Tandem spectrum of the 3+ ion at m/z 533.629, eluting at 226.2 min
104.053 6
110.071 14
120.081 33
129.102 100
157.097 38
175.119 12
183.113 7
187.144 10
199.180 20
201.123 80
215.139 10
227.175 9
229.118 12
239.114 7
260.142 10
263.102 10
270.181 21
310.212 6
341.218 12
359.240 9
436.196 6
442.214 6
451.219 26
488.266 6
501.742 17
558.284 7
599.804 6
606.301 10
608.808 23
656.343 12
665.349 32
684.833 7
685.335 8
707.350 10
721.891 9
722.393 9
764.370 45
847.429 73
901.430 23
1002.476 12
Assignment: [Carbamyl]-LILTLTHGTAVC[Carbamidomethyl]TR
Certainty: very high
Chemical formula: C68H119N21O21S; Calculated mass: 1597.8610 Da; Share of listed intensity explained: 64%; Cleavages seen: 11 of 13; Protein: Fatty acid-binding protein, heart (FABP3, P05413); Position in protein: 114-127; Stretches of unproven order: A10-V11, C12-T13
Peak assignments:
104.053 6 n/a
110.071 14 imm H
120.081 33 n/a
129.102 100 a1
157.097 38 b1
175.119 12 y1
183.113 7 n/a
187.144 10 internal LT-CO
199.180 20 internal IL-CO
201.123 80 n/a
215.139 10 internal LT
227.175 9 internal IL
229.118 12 n/a
239.114 7 internal TH
260.142 10 n/a
263.102 10 n/a
270.181 21 b2
310.212 6 n/a
341.218 12 n/a
359.240 9 n/a
436.196 6 y3
442.214 6 y8-H2O++
451.219 26 y8++
488.266 6 n/a
501.742 17 y9++
558.284 7 y10++
599.804 6 y11-H2O++
606.301 10 y5
608.808 23 y11++
656.343 12 y12-H2O++
665.349 32 y12++
684.833 7 n/a
685.335 8 n/a
707.350 10 y6
721.891 9 y13++
722.393 9 y13++ M+1
764.370 45 y7
847.429 73 n/a
901.430 23 y8
1002.476 12 y9

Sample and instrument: The sample derives from Homo sapiens. Sample conditions: material: cell line; strain: KURAMOCHI. Digestion: trypsin. These are HCD spectra.